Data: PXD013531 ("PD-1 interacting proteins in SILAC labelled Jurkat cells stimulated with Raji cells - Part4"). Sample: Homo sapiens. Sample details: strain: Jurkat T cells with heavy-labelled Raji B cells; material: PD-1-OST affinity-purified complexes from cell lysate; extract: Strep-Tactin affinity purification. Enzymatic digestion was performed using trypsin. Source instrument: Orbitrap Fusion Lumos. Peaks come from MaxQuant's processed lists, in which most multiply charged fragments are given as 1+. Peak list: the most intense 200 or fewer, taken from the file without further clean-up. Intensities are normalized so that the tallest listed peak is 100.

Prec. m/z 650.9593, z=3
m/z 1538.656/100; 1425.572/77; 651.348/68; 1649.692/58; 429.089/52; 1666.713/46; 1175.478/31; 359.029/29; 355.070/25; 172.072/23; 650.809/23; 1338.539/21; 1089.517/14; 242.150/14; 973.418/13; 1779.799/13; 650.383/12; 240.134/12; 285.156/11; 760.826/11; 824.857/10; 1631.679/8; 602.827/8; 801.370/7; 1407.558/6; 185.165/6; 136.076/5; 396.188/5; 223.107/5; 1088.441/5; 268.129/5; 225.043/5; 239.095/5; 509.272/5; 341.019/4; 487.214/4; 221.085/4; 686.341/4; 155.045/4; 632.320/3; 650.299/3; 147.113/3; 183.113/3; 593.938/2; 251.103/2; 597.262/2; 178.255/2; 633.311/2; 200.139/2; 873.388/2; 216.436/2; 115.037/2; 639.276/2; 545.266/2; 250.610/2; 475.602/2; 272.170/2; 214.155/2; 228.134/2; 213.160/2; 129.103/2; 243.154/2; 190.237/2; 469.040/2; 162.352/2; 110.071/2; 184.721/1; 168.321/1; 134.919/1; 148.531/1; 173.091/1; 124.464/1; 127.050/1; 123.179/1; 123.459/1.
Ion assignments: y1 +K 147.11, y6 686.34, y7 +D 801.37, y9 +GD 973.42, y9²⁺ 487.21, y10 +D 1088.44, y11 +S 1175.48, y12 +Y 1338.54, y14 +LS 1538.66, y15 +Q 1666.71, y16 +I 1779.80, y16³⁺ 593.94, b2 +GN 172.07, b3 +I 285.16, b13 1425.57, y1-H2O 129.10, y14-H2O²⁺ 760.83, y15-NH3 1649.69, y15-H2O²⁺ 824.86, b2-NH3 155.05, b3-NH3 268.13, b4-NH3 396.19, b5-NH3 509.27, b13-H2O 1407.56, int NI-CO 200.14, int IQ-CO 214.16, int SY-CO 223.11, int NI 228.13, int IQ 242.15, int SY 251.10, immonium H 110.07, immonium Y 136.08, int IQ iso1 243.15
Peptide: GNIQLSYSDGDDC(cam)GHGKK, firm, 99%
Calculated monoisotopic mass: 1949.8538 Da
Matched intensity: 61%
Bonds covered: 11 of 17
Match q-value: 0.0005
From protein: Cation-independent mannose-6-phosphate receptor (IGF2R, P11717)
Measured neutral mass: 1949.856 Da
Order not shown by the fragments: G1-N2, L5-S6, G10-D11, G14-K17